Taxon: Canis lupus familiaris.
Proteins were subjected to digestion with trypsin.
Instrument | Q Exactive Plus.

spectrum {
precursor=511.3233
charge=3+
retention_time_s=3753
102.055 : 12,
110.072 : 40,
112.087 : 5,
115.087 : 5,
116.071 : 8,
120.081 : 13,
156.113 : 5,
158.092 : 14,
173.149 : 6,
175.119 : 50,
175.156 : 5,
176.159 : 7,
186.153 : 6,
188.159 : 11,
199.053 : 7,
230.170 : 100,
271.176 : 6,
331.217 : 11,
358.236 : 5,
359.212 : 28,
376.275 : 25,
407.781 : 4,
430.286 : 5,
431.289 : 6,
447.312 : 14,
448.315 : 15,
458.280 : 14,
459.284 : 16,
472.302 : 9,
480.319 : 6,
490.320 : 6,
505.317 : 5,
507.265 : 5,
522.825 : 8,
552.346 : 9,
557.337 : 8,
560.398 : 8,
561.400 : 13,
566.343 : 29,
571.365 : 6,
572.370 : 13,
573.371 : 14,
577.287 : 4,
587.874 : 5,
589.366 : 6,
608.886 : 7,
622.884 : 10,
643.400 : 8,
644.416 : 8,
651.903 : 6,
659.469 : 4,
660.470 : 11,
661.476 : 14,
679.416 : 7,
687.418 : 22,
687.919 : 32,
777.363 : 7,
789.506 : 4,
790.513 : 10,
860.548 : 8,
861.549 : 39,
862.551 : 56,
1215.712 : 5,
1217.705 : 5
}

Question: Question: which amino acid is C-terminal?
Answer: Residue: arginine (R).

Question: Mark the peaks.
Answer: y1 = 175.119; y5 = 589.366; y8^2+ = 587.874; b3^2+ = 407.781; b4^2+ = 472.302; b5^2+ = 522.825; b6^2+ = 566.343; b7^2+ = 622.884; y1-17 = 158.092; y2-17 = 271.176; b6-18^2+ = 557.337; parent-18^3+ = 505.317; imm E = 102.055; imm R-17 = 112.087; intact tag = 230.170

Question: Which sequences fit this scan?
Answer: (+229.16)-QK(+229.16)VETSILR
ID confidence: 0.99

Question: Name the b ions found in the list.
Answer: b3, b4, b5, b6 and b7.

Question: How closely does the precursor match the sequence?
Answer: The error is -1.2 ppm relative to the theoretical m/z of 511.3239.

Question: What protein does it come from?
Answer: C4a anaphylatoxin (LOC481722, A0A8P0PB17), residues 1320 to 1328; number of other genes with the same peptide: 1.

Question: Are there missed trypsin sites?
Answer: The enzyme failed to cut after K2, giving a count of 1.